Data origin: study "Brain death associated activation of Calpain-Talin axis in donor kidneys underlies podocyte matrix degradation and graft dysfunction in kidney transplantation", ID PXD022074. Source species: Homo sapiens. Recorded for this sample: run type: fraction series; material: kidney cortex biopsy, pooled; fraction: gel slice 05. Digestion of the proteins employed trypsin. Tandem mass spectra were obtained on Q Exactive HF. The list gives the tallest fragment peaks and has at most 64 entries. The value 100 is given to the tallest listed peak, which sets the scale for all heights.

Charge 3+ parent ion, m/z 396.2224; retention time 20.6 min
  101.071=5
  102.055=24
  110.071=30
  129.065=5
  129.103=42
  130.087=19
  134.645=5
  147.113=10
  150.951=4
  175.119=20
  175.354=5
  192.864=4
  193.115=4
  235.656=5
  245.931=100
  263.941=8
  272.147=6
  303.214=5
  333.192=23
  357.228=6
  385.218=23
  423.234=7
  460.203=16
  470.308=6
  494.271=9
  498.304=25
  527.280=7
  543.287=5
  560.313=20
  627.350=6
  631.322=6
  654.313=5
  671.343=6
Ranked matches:
  VRELEQERK [0.85]
  anything else [0.15]
Mods: none
Molecular formula: C49H87N17O17
Explained intensity: 45%
Backbone bonds with an ion: 5 of 8
Interpreted peaks: 147.11 y1; 303.21 y2; 560.31 y4; 385.22 b3; 193.12 b3^2+; 498.30 b4; 627.35 b5; 129.10 y1-H2O; 130.09 y1-NH3; 543.29 y4-NH3; 272.15 y4-NH3^2+; 671.34 y5-H2O; 357.23 a3; 470.31 a4; 101.07 imm Q; 102.06 imm E